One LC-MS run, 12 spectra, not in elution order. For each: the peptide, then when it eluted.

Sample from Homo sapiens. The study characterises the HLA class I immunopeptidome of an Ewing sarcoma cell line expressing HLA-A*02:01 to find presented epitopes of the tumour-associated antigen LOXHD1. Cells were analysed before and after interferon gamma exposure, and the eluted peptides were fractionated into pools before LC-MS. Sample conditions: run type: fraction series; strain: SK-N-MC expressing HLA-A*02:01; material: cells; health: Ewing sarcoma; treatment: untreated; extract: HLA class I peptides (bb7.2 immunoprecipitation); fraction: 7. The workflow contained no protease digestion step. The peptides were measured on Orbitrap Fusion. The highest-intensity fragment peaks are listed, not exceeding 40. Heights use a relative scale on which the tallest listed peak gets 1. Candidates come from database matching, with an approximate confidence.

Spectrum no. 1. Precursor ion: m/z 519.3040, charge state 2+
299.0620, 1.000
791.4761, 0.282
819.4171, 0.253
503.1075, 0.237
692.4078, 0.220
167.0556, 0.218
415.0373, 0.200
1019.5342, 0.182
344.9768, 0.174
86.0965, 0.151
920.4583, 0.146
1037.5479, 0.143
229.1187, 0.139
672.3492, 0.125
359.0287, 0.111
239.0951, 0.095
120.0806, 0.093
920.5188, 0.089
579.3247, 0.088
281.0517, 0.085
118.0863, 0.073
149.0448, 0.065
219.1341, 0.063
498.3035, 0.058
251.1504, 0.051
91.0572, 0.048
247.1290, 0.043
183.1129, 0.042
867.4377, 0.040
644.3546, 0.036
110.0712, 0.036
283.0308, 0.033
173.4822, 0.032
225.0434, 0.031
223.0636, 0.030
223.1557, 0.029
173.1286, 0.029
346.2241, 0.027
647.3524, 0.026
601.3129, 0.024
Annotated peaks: 118.0863 y1 | 247.1290 y2 | 251.1504 b2 | 579.3247 b5 | 692.4078 b6 | 791.4761 b7 | 920.5188 b8 | 229.1187 y2-H2O | 346.2241 b3-H2O | 223.1557 a2 | 86.0965 imm(L/I) | 110.0712 imm(H)
Call: HLLTNLVEV
Reliability: high
Also possible: none close
RT (min): 78.2

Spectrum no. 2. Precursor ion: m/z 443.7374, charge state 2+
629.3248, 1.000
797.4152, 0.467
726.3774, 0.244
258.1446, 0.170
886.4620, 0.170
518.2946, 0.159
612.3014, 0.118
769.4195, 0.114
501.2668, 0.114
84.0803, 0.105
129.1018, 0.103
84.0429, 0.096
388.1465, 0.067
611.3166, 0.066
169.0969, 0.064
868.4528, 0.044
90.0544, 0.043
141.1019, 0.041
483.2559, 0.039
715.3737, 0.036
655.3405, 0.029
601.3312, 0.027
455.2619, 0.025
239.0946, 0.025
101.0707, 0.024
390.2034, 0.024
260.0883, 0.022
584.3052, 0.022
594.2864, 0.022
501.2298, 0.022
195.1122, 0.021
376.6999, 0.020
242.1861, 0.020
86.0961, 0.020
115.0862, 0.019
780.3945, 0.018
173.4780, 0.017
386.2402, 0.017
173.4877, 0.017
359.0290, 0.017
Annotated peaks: 90.0544 y1 | 258.1446 y3 | 501.2298 y5 | 242.1861 b2 | 386.2402 b4 | 501.2668 b5 | 629.3248 b6 | 726.3774 b7 | 797.4152 b8 | 483.2559 b5-H2O | 611.3166 b6-H2O | 612.3014 b6-NH3 | 780.3945 b8-NH3 | 390.2034 b8-H2O++ | 601.3312 a6 | 769.4195 a8 | 886.4620 prec | 141.1019 internal PA-CO | 169.0969 internal PA | 260.0883 internal SGD | 388.1465 internal SGDQ | 84.0429 imm(Q-NH3) | 84.0803 imm(K-NH3) | 86.0961 imm(L/I) | 101.0707 imm(Q)
Call: KLSGDQPAA
Reliability: high
Also possible: none close
RT (min): 21.9

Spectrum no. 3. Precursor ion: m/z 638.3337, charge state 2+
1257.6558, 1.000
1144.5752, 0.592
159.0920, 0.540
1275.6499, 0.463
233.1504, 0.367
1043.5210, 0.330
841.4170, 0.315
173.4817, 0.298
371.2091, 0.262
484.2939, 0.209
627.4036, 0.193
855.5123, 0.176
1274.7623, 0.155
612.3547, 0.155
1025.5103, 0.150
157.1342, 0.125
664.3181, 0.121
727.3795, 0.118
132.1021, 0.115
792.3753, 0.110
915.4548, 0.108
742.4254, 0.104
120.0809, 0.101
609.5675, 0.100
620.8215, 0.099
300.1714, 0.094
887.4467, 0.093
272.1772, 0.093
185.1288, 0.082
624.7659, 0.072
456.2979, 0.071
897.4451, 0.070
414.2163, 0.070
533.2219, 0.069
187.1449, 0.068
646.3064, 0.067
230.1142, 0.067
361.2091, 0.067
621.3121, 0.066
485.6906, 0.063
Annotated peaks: 132.1021 y1 | 233.1504 y2 | 361.2091 y3 | 664.3181 y6 | 792.3753 y7 | 185.1288 b2 | 371.2091 b3 | 484.2939 b4 | 612.3547 b5 | 727.3795 b6 | 915.4548 b8 | 1043.5210 b9 | 1144.5752 b10 | 646.3064 y6-H2O | 887.4467 y8-H2O | 897.4451 b8-H2O | 1025.5103 b9-H2O | 157.1342 a2 | 456.2979 a4 | 230.1142 internal TQ | 272.1772 internal LW-CO | 300.1714 internal LW | 159.0920 imm(W)
Call: ALWLQDSTQTL
Reliability: high
Also possible: none close
RT (min): 91.5

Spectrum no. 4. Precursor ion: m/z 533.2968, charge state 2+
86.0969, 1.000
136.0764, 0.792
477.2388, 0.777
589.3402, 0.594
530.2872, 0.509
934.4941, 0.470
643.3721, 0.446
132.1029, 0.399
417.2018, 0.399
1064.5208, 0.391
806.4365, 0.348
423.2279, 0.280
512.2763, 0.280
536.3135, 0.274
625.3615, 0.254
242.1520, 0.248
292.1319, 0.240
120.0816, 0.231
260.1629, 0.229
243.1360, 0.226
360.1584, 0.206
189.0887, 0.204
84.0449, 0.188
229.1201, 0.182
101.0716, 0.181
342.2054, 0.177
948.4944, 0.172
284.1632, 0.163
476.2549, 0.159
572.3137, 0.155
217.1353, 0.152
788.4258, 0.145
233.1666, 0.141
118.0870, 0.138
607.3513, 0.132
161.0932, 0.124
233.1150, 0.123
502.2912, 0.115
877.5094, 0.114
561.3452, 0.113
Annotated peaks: 132.1029 y1 | 260.1629 y2 | 423.2279 y3 | 536.3135 y4 | 877.5094 y7 | 189.0887 b2 | 417.2018 b4 | 530.2872 b5 | 643.3721 b6 | 806.4365 b7 | 934.4941 b8 | 242.1520 y2-H2O | 243.1360 y2-NH3 | 284.1632 b3-H2O | 512.2763 b5-H2O | 625.3615 b6-H2O | 788.4258 b7-H2O | 161.0932 a2 | 502.2912 a5 | 229.1201 internal ID | 292.1319 internal YQ | 342.2054 internal IDI | 84.0449 imm(Q-NH3) | 86.0969 imm(L/I) | 101.0716 imm(Q) | 136.0764 imm(Y)
Call: STIDILYQL
Reliability: high
Also possible: none close
RT (min): 104.8

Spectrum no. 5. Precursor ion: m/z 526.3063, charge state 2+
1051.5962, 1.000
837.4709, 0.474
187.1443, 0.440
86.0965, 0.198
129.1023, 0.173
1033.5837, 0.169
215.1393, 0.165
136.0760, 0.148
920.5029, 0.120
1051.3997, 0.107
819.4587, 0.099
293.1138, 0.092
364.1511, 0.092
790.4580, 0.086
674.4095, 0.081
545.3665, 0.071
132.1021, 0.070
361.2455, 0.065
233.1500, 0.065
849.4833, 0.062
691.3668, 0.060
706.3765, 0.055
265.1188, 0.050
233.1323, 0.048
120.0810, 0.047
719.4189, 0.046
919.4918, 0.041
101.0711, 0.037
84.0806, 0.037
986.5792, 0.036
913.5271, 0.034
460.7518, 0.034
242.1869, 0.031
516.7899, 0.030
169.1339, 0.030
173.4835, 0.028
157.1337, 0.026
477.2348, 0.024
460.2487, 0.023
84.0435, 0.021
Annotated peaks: 132.1021 y1 | 233.1500 y2 | 361.2455 y3 | 545.3665 y5 | 674.4095 y6 | 837.4709 y7 | 215.1393 b2 | 691.3668 b6 | 819.4587 b7 | 920.5029 b8 | 187.1443 a2 | 242.1869 internal LK | 265.1188 internal YE-CO | 293.1138 internal YE | 364.1511 internal YEA | 477.2348 internal LYEA | 84.0435 imm(E-H2O) | 84.0806 imm(K-NH3) | 86.0965 imm(L/I) | 136.0760 imm(Y)
Call: TLYEALKTI
Reliability: high
Also possible: none close
RT (min): 72.8

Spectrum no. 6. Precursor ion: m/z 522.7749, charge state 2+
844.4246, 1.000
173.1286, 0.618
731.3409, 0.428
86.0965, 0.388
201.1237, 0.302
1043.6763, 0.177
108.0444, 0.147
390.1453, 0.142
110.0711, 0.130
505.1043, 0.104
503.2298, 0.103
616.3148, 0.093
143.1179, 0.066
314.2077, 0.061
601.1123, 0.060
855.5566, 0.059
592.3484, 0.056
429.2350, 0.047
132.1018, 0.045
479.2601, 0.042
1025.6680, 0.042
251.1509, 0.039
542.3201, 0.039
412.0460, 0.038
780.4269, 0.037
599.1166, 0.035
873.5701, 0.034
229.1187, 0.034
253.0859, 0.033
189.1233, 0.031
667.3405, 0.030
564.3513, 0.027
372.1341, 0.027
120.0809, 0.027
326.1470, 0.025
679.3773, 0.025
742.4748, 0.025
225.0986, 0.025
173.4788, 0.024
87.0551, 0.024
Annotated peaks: 253.0859 y2 | 390.1453 y3 | 503.2298 y4 | 616.3148 y5 | 731.3409 y6 | 844.4246 y7 | 479.2601 y8++ | 201.1237 b2 | 314.2077 b3 | 429.2350 b4 | 542.3201 b5 | 326.1470 y3-CH4SO | 372.1341 y3-H2O | 667.3405 y6-CH4SO | 780.4269 y7-CH4SO | 173.1286 a2 | 225.0986 internal HS | 229.1187 internal LD | 251.1509 internal LH | 86.0965 imm(L/I) | 110.0711 imm(H)
Call: SLLDILHSM[Oxidation]
Reliability: high
Also possible: none close
RT (min): 86.8

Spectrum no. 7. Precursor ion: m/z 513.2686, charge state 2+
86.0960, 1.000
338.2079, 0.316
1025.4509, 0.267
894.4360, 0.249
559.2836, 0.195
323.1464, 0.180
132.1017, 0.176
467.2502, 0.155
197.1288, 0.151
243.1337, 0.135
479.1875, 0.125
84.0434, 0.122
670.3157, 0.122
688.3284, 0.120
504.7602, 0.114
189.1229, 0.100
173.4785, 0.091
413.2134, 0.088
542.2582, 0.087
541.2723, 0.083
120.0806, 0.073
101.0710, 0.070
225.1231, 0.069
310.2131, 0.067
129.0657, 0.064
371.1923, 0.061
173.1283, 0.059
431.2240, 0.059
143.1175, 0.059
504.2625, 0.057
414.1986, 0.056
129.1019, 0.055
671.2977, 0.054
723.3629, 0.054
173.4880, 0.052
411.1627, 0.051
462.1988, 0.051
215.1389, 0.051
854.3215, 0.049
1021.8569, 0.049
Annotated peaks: 132.1017 y1 | 189.1229 y2 | 431.2240 y4 | 559.2836 y5 | 688.3284 y6 | 225.1231 b2 | 338.2079 b3 | 467.2502 b4 | 723.3629 b6 | 894.4360 b8 | 413.2134 y4-H2O | 414.1986 y4-NH3 | 542.2582 y5-NH3 | 670.3157 y6-H2O | 671.2977 y6-NH3 | 84.0434 a1 | 197.1288 a2 | 310.2131 a3 | 504.2625 prec-H2O++ | 215.1389 internal LE-CO | 243.1337 internal LE | 371.1923 internal LEQ | 86.0960 imm(L/I) | 101.0710 imm(Q)
Call: [Gln->pyro-Glu]-QLLEQQNGL
Reliability: high
Also possible: none close
RT (min): 97.6

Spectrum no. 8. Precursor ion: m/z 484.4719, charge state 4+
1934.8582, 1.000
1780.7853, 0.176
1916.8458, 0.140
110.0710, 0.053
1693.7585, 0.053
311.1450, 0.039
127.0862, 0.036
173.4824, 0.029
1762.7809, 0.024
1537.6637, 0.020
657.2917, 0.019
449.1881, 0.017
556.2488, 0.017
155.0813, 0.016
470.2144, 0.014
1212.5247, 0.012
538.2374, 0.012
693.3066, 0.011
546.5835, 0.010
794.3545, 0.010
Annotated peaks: 556.2488 y6 | 693.3066 y7 | 794.3545 y8 | 311.1450 y9+++ | 538.2374 y11++ | 1212.5247 y12 | 657.2917 y13++ | 1537.6637 y15 | 1693.7585 y17 | 1780.7853 y18 | 470.2144 y19++++ | 155.0813 b2 | 127.0862 a2 | 1934.8582 prec | 110.0710 imm(H)
Call: GPSGVSHTHSGHTHGQAGSH
Reliability: high
Also possible: none close
RT (min): 18.5

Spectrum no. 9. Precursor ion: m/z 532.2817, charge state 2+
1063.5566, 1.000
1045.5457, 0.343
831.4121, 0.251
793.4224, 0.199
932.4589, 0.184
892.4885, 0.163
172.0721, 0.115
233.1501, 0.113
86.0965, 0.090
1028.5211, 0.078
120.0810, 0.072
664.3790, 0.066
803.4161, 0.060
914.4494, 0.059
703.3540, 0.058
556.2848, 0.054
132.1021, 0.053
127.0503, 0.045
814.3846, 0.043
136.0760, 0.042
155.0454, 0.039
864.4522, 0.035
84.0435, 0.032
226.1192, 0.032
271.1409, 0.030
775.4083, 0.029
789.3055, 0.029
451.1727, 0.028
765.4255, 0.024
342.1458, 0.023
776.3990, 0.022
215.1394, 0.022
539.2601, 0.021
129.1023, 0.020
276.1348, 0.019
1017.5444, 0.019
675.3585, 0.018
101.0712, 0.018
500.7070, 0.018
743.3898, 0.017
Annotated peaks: 132.1021 y1 | 233.1501 y2 | 664.3790 y5 | 793.4224 y6 | 892.4885 y7 | 172.0721 b2 | 271.1409 b3 | 556.2848 b5 | 703.3540 b6 | 831.4121 b7 | 932.4589 b8 | 215.1394 y2-H2O | 775.4083 y6-H2O | 776.3990 y6-NH3 | 155.0454 b2-NH3 | 539.2601 b5-NH3 | 814.3846 b7-NH3 | 914.4494 b8-H2O | 675.3585 a6 | 803.4161 a7 | 1063.5566 prec | 276.1348 internal FQ | 84.0435 imm(E-H2O) | 86.0965 imm(L/I) | 101.0712 imm(Q) | 120.0810 imm(F)
Call: GNVERFQTL
Reliability: high
Also possible: none close
RT (min): 47.9

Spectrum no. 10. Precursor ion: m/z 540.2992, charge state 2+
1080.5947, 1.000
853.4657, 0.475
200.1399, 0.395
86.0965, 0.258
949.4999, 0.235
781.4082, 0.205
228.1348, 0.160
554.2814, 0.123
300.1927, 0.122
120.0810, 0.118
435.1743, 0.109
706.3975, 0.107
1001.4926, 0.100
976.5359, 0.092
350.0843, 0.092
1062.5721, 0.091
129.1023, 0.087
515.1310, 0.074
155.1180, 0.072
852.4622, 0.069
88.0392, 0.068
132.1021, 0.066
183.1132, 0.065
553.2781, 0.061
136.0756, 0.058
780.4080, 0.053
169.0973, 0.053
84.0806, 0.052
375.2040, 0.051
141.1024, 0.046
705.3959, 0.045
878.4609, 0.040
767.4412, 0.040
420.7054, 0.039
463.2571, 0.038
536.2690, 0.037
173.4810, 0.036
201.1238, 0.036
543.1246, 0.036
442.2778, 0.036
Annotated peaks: 132.1021 y1 | 300.1927 y3 | 463.2571 y4 | 705.3959 y6 | 852.4622 y7 | 228.1348 b2 | 375.2040 b3 | 780.4080 b6 | 200.1399 a2 | 553.2781 internal FNKY | 84.0806 imm(K-NH3) | 86.0965 imm(L/I) | 120.0810 imm(F) | 136.0756 imm(Y)
Call: NLFNKYPAL
Reliability: high
Also possible: none close
RT (min): 72.1

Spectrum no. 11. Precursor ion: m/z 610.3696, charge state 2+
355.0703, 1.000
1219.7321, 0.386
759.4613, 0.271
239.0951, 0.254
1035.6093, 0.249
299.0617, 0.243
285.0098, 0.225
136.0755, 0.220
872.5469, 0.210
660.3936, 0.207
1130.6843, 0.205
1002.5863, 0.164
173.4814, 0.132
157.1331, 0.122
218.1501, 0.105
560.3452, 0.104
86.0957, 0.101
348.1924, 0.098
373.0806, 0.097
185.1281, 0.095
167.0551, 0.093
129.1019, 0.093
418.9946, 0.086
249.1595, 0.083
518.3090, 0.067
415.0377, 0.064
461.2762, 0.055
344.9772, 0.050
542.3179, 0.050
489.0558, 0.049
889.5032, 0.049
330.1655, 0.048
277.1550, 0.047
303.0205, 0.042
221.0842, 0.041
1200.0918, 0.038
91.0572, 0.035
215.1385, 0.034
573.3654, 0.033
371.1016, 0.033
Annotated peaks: 218.1501 y2 | 573.3654 y5 | 660.3936 y6 | 759.4613 y7 | 872.5469 y8 | 1035.6093 y9 | 518.3090 y9++ | 185.1281 b2 | 348.1924 b3 | 461.2762 b4 | 560.3452 b5 | 889.5032 b8 | 1002.5863 b9 | 1130.6843 b10 | 157.1331 a2 | 1219.7321 prec | 249.1595 internal LY-CO | 277.1550 internal LY | 330.1655 internal SEI | 86.0957 imm(L/I) | 136.0755 imm(Y)
Call: ALYLVSEILKA
Reliability: high
Also possible: none close
RT (min): 95.9

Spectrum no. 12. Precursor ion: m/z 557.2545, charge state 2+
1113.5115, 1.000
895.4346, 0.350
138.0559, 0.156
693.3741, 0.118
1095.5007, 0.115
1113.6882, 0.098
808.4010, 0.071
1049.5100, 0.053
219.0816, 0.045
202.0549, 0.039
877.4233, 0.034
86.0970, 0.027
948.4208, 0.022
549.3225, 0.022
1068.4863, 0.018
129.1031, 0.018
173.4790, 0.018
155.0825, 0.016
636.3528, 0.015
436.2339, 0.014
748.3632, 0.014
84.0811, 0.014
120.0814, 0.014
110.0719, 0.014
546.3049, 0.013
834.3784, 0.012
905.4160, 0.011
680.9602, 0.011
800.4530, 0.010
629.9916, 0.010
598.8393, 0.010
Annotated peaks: 436.2339 y3 | 549.3225 y4 | 636.3528 y5 | 693.3741 y6 | 808.4010 y7 | 895.4346 y8 | 219.0816 b2 | 834.3784 b8 | 948.4208 b9 | 877.4233 y8-H2O | 155.0825 b2-CH4SO | 1113.5115 prec | 86.0970 imm(L/I) | 120.0814 imm(F)
Call: AM[Oxidation]SDGSIRNF
Reliability: high
Also possible: none close
RT (min): 37.0